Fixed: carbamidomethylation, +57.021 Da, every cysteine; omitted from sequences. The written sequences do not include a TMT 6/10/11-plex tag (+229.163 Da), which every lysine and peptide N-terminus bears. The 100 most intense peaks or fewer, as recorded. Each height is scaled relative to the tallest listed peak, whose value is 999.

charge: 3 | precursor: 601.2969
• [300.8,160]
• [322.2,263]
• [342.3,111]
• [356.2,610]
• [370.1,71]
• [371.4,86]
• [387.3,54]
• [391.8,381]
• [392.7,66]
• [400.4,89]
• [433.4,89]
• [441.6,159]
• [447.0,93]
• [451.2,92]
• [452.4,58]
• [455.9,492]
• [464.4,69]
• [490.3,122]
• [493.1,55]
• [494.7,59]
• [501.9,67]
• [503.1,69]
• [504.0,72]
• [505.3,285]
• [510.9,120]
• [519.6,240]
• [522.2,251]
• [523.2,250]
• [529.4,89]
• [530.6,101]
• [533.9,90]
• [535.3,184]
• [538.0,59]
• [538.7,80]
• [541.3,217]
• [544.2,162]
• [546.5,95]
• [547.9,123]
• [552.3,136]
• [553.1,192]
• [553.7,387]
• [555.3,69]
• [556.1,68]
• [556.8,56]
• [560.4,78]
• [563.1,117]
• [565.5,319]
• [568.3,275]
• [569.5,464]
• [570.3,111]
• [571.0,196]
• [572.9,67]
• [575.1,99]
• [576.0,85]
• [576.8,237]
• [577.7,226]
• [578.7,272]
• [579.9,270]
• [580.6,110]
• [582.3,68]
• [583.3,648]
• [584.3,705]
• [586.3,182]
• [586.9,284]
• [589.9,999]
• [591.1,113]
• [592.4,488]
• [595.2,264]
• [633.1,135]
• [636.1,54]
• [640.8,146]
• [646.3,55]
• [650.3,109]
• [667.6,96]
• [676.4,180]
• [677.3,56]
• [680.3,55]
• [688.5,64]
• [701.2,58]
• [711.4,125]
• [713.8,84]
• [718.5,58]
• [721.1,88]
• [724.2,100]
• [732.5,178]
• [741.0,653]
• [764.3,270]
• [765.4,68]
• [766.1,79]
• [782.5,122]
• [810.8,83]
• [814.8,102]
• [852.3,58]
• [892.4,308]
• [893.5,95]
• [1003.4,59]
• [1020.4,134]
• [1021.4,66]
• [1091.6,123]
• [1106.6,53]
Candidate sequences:
- SEHQAQQNQAEFR	confident
Modifications: only the fixed ones | Molecular formula: C72[13C]4H117N24[15N]O26 | Theoretical neutral mass: 1800.8706 Da | Cleavages seen: 8 of 12 | Protein match: Leukocyte immunoglobulin-like receptor subfamily A member 2 (LILRA2, Q8N149) | Measured neutral mass: 1800.869 Da
Annotation: 322.2 = y2+; 356.2 = b4++; 391.8 = b5++; 451.2 = y3+; 455.9 = b6++; 510.9 = y8++ or b7-H2O++; 522.2 = y4+; 546.5 = y9++; 555.3 = a3+; 576.8 = b8++; 583.3 = b3+; 640.8 = b9++; 650.3 = y5+; 676.4 = b10++; 711.4 = b4+; 741.0 = b11++; 764.3 = y6+ or b5-H2O+; 892.4 = y7+; 893.5 = y7+ iso1; 1003.4 = y8-NH3+; 1020.4 = y8+; 1021.4 = y8+ iso1

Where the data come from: Taxon: Homo sapiens. Sample conditions: material: bronchoalveolar lavage fluid supernatant; mixed groups: active TB pretreatment and end of treatment in one TMT set; extract: albumin and IgG depleted, C18 StageTip fractionated peptides; fraction: fraction 2. The sample was digested using trypsin. The measurements used Orbitrap Fusion Lumos as the mass spectrometer and CID for fragmentation. Fragment masses are of low resolution, good to about 0.5 m/z.